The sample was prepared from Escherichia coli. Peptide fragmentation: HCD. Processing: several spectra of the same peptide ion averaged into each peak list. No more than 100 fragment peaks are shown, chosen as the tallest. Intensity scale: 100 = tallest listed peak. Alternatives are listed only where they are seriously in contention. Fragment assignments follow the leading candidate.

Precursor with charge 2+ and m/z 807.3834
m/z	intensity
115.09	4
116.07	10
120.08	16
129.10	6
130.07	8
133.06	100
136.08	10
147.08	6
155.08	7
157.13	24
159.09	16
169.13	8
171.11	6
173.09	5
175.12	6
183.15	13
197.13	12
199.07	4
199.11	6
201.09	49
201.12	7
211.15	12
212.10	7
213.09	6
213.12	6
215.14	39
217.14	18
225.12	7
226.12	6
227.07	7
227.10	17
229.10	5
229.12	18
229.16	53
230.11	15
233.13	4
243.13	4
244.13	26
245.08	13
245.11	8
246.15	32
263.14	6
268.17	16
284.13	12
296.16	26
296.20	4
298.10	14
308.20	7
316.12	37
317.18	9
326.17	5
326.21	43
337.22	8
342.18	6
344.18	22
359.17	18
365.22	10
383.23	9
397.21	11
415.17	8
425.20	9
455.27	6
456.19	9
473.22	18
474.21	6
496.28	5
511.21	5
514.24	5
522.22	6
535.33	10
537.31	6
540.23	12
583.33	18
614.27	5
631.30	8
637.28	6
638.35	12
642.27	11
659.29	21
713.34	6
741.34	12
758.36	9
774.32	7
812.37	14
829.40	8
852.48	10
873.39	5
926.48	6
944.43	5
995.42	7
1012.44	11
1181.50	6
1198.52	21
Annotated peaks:
m/z 133.06: y1+ +N
m/z 246.15: y2+ +L
m/z 317.18: y3+ +A
m/z 225.12: b2+ +Q(pyro)L
m/z 296.16: b3+ +A
m/z 425.20: b4+ +E
m/z 540.23: b5+ +D
m/z 637.28: b6+ +P
m/z 1012.44: b9+ +FNN
m/z 1198.52: b10+ +W
m/z 229.12: y2-NH3+
m/z 522.22: b5-H2O+
m/z 995.42: b9-NH3+
m/z 1181.50: b10-NH3+
m/z 197.13: a2+
m/z 268.17: a3+
m/z 397.21: a4+
m/z 298.10: int. AED-H2O
m/z 316.12: int. AED
m/z 359.17: int. PFN
m/z 415.17: int. NNW
m/z 473.22: int. PFNN
m/z 474.21: int. DPFN
m/z 514.24: int. NNWV
m/z 659.29: int. PFNNW
m/z 758.36: int. PFNNWV
m/z 120.08: imm. F
m/z 159.09: imm. W
Rank 1: Q(pyro)LAEDPFNNWVALN, 0.99
Modified residues: cyclisation to pyroglutamate on Q1 | Elemental formula: C74H104N18O23 | Monoisotopic mass: 1612.7522 Da | Matched intensity: 40% | Cleavages seen: 10 of 13 | Protein: Small ribosomal subunit protein bS1 (rpsA, P0AG67)